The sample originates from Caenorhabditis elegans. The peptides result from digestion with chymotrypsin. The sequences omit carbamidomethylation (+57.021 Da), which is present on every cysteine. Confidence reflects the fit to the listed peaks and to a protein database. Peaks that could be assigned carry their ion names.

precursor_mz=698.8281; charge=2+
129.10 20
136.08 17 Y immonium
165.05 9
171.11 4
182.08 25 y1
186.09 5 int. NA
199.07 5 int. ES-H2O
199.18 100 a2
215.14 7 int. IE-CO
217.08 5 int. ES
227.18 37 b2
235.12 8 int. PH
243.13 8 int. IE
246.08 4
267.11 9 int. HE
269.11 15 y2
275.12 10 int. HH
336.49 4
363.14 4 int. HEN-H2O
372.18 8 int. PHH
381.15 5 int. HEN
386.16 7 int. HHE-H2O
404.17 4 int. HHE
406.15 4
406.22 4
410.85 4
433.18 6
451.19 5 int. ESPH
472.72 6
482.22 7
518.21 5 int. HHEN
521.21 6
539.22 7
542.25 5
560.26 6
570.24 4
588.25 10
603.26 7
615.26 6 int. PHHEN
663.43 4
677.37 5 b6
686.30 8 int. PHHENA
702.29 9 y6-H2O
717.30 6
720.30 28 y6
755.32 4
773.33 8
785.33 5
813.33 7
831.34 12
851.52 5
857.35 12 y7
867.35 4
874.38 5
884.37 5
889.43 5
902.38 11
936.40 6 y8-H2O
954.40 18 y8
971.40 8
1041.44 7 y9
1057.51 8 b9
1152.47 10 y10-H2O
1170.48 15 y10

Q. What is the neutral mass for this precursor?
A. The value is 1395.642 Da, the product of (m/z − 1.00728) and 2.

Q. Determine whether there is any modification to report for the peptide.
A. No modifications to list.

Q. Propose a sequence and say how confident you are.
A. IIESPHHENASY - 99%

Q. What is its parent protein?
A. KH domain-containing protein akap-1 (akap-1, Q09285), residues 475 to 486.

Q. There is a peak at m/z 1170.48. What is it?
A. Ion y10 is the peak at m/z 1170.48: the last 10 residues (ESPHHENASY), charge 1+.

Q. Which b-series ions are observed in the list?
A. b2, b6 and b9.

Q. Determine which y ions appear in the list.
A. y1, y2, y6, y7, y8, y9 and y10.